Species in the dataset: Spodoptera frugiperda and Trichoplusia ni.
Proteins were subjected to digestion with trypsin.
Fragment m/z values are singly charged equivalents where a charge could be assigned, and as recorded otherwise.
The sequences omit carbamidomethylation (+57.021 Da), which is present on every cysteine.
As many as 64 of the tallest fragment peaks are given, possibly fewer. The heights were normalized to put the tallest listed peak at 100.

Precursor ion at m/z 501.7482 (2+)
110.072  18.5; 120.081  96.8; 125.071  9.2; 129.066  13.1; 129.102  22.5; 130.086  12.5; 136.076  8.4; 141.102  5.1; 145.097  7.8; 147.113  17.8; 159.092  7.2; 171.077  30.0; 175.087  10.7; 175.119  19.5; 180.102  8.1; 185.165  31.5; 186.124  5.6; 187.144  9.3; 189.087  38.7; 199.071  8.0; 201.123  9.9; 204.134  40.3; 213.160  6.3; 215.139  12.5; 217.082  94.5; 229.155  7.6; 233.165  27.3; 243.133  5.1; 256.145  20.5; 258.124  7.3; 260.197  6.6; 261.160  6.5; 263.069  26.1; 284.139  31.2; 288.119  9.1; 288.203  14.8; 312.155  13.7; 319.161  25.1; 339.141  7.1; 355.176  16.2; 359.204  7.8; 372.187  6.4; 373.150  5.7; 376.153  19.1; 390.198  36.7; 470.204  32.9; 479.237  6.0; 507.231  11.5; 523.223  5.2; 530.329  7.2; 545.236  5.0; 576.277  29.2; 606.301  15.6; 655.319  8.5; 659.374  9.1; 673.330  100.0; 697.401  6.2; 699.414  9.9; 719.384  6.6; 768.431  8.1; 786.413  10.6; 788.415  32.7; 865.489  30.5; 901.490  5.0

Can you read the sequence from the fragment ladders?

Precursor (2+) at m/z 501.7482: neutral mass 1001.482 Da.

y ions: C-terminus first, starting mass water plus a proton (19.018):
y1 147.113: +128.095 = K
y2 204.134: +57.021 = G
y3 319.161: +115.027 = D
y4 390.198: +71.037 = A
y5 576.277: +186.079 = W
y6 673.330: +97.053 = P
y7 786.413: +113.083 = L/I
Delta (MH+ - last y): 216.08 = a gap consistent with D + T, or E + S

The steps fix <gap 216.08>LPWADGK, where a mass stands for residues that they leave open. L stands for leucine or isoleucine, which have the same mass.

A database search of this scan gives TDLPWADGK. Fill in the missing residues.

The gap of 216.08 is TD, calculated 216.075.
The peptide's calculated mass is 1001.482 Da.

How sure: 99%
Matched peaks: 129.102 = y1-H2O, 130.086 = y1-NH3, 147.113 = y1, 159.092 = imm W, 186.124 = y2-H2O, 189.087 = a2, 199.071 = b2-H2O, 204.134 = y2, 217.082 = b2, 312.155 = b3-H2O, 319.161 = y3, 355.176 = internal-PWA, 372.187 = y4-H2O, 373.150 = internal-WAD, 390.198 = y4, 470.204 = internal-PWAD, 576.277 = y5, 655.319 = y6-H2O, 673.330 = y6, 786.413 = y7